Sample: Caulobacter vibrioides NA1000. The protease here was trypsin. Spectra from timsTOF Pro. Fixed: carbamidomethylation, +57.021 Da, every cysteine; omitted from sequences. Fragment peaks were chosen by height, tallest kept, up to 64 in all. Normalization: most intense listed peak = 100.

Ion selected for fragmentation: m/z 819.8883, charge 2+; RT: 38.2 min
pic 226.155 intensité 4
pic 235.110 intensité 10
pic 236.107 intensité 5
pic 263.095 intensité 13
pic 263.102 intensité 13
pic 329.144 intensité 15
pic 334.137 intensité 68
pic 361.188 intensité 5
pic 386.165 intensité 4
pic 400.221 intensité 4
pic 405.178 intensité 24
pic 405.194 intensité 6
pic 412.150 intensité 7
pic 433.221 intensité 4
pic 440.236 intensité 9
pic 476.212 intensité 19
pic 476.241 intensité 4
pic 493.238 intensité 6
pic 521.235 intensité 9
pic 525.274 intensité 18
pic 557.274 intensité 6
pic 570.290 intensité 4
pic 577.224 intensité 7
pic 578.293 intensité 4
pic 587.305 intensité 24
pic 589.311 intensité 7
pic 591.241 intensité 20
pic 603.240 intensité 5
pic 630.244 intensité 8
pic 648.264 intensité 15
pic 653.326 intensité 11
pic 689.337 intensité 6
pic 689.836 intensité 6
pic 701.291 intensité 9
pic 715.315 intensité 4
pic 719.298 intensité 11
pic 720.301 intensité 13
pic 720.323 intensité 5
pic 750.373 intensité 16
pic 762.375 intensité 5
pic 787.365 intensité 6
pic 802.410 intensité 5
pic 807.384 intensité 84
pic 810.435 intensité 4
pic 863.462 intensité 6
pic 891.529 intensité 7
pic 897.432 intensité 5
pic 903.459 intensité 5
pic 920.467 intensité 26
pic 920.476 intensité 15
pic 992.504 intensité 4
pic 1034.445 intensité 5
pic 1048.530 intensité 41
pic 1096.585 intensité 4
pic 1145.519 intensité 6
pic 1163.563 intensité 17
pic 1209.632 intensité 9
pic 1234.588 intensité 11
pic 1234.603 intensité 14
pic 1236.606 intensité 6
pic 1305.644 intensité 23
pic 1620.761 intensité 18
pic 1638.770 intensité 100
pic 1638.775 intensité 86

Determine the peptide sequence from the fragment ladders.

The precursor ion at m/z 819.8883 carries charge 2+, so its neutral mass is 1637.762 Da.

Starting from water plus a proton (19.018), the y series reads from the C-terminus:
y ion 440.236: +421.218 = a gap, not read here
y ion 587.305: +147.069 = F
y ion 750.373: +163.068 = Y
y ion 807.384: +57.011 = G
y ion 920.476: +113.092 = L/I
y ion 1048.530: +128.054 = a gap that fits Q, or A + G (order open)
y ion 1163.563: +115.033 = D
y ion 1234.603: +71.040 = A
y ion 1305.644: +71.041 = A
From the last y ion to the intact peptide (MH+): 333.13 = a gap that fits M(+15.99) + W (order open)

b series, N-terminal end first, starting from the mass of a proton (1.007):
b2 263.102: +262.095 = a gap that fits D + F, or M + M (order open)
b3 334.137: +71.035 = A
b4 405.178: +71.041 = A
b5 476.212: +71.034 = A
b6 591.241: +115.029 = D
b7 648.264: +57.023 = G
b8 719.298: +71.034 = A

Partial sequence: (262.095 Da)AAADGALGYF(421.218 Da). I and L are not distinguished.

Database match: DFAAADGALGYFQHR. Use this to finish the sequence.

- DF: calculated 262.095, observed 262.095
- QHR: calculated 421.219, observed 421.218
The whole peptide comes to 1637.759 Da, against 1637.762 measured.

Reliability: almost certain, 99%
Peak annotations: 235.11 is a2 | 263.10 is b2 | 329.14 is AAAD internal | 334.14 is b3 | 361.19 is FAAA internal | 405.18 is b4 | 440.24 is y3 | 476.21 is b5 | 570.29 is y4-NH3 | 587.31 is y4 | 591.24 is b6 | 630.24 is b7-H2O | 648.26 is b7 | 653.33 is y12++ | 701.29 is b8-H2O | 719.30 is b8 | 750.37 is y5 | 762.38 is y14++ | 807.38 is y6 | 903.46 is y7-NH3 | 920.48 is y7 | 1034.45 is b11-H2O | 1048.53 is y9 | 1163.56 is y10 | 1234.60 is y11 | 1305.64 is y12 | 1638.77 is precursor